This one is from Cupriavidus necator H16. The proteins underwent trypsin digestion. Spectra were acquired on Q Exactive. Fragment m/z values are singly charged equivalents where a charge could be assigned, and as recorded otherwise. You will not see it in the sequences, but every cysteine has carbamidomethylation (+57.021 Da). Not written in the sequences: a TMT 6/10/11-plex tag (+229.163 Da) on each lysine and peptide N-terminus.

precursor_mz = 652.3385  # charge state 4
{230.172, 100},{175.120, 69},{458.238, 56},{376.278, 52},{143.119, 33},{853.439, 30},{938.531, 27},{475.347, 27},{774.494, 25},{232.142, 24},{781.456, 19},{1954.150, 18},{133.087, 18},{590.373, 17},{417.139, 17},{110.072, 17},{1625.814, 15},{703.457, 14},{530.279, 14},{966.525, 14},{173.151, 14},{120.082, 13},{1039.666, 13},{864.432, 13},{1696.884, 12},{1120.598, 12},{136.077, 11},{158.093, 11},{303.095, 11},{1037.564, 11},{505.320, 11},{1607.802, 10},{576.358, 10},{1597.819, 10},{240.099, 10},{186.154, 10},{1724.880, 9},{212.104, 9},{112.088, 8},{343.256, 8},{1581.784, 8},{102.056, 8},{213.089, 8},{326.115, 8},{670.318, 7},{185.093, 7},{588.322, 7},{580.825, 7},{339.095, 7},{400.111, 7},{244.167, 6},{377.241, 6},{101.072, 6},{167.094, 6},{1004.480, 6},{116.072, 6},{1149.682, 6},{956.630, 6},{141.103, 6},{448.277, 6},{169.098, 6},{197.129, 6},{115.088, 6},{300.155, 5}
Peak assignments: 230.172 = cleaved tag, 175.120 = y1, 458.238 = y4, 110.072 = imm. H, 1625.814 = b12, 530.279 = b3, 1696.884 = a13, 158.093 = y1-NH3, 1607.802 = b12-H2O, 1597.819 = a12, 1724.880 = b13, 112.088 = imm. R-NH3, 102.056 = imm. E, 670.318 = y6, 101.072 = imm. Q
Top candidate: NADQTTEHLRETVIVPDPADR
Estimated confidence: high, 90%
Theoretical neutral mass: 2605.3299 Da; Share of listed intensity explained: 36%; Neutral mass: 2605.325 Da; Stretches of unproven order: N1-D3, Q4-T12, I14-V15, P16-D17, P18-D20